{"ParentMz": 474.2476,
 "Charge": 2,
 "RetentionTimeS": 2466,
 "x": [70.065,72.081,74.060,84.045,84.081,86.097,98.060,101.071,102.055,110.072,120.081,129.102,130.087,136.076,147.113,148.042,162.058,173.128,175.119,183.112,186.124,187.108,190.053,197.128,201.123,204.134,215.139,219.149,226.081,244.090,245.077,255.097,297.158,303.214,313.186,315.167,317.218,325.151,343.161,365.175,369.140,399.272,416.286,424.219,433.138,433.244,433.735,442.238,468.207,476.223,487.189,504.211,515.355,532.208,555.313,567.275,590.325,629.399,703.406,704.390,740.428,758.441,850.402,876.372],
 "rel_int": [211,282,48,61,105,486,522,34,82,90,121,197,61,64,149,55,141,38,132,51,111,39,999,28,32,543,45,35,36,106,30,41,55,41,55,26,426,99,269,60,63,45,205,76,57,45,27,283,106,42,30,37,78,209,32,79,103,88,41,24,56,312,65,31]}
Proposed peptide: [+42.0106]-M[+15.9949]ENVVIGK
Certainty: very strong
PTMs: acetylation on the N-terminus and oxidation on M1
Theoretical neutral mass: 946.4794 Da
Matched intensity: 69%
Bonds covered: 7 of 7
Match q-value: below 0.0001
Protein match: Uncharacterized protein (SMACR_00141, A0A8S8ZJ23)
Observed mass: 946.481 Da
Fragment matches:
| m/z | ion |
|---|---|
| 72.081 | imm(V) |
| 84.045 | imm(E-H2O) |
| 84.081 | imm(K-NH3) |
| 86.097 | imm(L/I) |
| 102.055 | imm(E) |
| 129.102 | y1-H2O |
| 130.087 | y1-NH3 |
| 147.113 | y1 |
| 162.058 | a1 |
| 186.124 | y2-H2O |
| 187.108 | y2-NH3 |
| 190.053 | b1 |
| 204.134 | y2 |
| 226.081 | int(EN-H2O) |
| 244.090 | int(EN) |
| 255.097 | b2-CH4SO |
| 313.186 | int(NVV) |
| 317.218 | y3 |
| 325.151 | int(ENV-H2O) |
| 343.161 | int(ENV) |
| 369.140 | b3-CH4SO |
| 416.286 | y4 |
| 433.138 | b3 |
| 468.207 | b4-CH4SO |
| 504.211 | a4 |
| 515.355 | y5 |
| 532.208 | b4 |
| 567.275 | b5-CH4SO |
| 629.399 | y6 |
| 740.428 | y7-H2O |
| 758.441 | y7 |

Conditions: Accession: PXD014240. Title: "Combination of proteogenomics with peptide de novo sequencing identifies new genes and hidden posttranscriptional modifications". Material from Sordaria macrospora was analysed. Sample conditions: strain: R19027 (wild type); genotype: wild type; genome: PRJNA391581; material: mycelium; time: 7 days; medium: BMM liquid medium; method: trypsin digestion, pH 8. The sample was digested using trypsin.